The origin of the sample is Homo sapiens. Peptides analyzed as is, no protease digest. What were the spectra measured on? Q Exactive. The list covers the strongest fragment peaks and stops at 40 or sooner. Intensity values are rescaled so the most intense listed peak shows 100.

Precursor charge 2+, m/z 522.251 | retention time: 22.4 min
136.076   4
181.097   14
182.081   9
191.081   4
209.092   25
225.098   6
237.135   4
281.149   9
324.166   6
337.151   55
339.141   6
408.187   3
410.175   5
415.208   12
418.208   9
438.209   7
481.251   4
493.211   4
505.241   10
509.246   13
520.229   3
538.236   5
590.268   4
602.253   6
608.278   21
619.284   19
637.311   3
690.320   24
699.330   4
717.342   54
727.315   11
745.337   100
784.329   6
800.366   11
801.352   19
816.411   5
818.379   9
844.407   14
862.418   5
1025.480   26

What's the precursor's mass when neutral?
1042.487 Da, which is the difference m/z − 1.00728 multiplied by 2.

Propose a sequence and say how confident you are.
- QPQANSHVY (99%)

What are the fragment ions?
b7-H2O = 745.337; b3-NH3 = 337.151; b2-NH3 = 209.092; y6 = 690.320; b6-H2O = 608.278; y5 = 619.284; y7-NH3 = 801.352; b8-H2O = 844.407; y7-H2O = 800.366; y4 = 505.241; y1 = 182.081; y3 = 418.208; y2 = 281.149; y7 = 818.379; internal-NSHV = 438.209; internal-NSH = 339.141; internal-SH = 225.098; internal-SHV = 324.166; y5-NH3 = 602.253; internal-ANSH = 410.175; b8 = 862.418; immonium Y = 136.076; internal-HV = 237.135; b4-NH3 = 408.187